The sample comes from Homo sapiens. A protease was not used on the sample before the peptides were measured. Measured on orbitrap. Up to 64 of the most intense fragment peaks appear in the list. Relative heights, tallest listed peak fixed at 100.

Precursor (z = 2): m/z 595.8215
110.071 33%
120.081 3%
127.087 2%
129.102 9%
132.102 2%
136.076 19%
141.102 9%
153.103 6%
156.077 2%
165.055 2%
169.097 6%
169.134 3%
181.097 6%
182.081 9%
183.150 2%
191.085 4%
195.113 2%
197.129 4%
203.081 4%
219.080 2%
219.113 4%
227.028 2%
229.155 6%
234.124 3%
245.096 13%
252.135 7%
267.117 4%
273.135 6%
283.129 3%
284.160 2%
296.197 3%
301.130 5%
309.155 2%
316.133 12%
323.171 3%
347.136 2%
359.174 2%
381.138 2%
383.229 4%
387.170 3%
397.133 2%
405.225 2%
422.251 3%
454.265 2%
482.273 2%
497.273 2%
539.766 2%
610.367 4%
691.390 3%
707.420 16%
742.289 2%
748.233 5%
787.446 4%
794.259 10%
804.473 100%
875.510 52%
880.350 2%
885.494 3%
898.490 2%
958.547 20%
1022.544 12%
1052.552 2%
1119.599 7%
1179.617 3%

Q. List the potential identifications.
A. APM(ox)APPRAPGPL
Match probability: 99%
Not ruled out: none in contention

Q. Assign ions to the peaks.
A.
- y8, 804.47
- y9, 875.51
- y10-CH4SO, 958.55
- y7, 707.42
- int. PM(ox), 245.10
- b3, 316.13
- y10, 1022.54
- a2, 141.10
- y11, 1119.60
- b3-CH4SO, 252.14
- y2, 229.16
- b2, 169.10
- y4, 383.23
- int. M(ox)A-CO, 191.09
- y8-NH3, 787.45
- y6, 610.37
- int. APPR, 422.25
- b4-CH4SO, 323.17
- b4, 387.17
- y5, 454.27
- y1, 132.10
- int. PP, 195.11
- a4, 359.17
- int. M(ox)A, 219.08
- b10-CH4SO, 898.49

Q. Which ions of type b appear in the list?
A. b2, b3 and b4.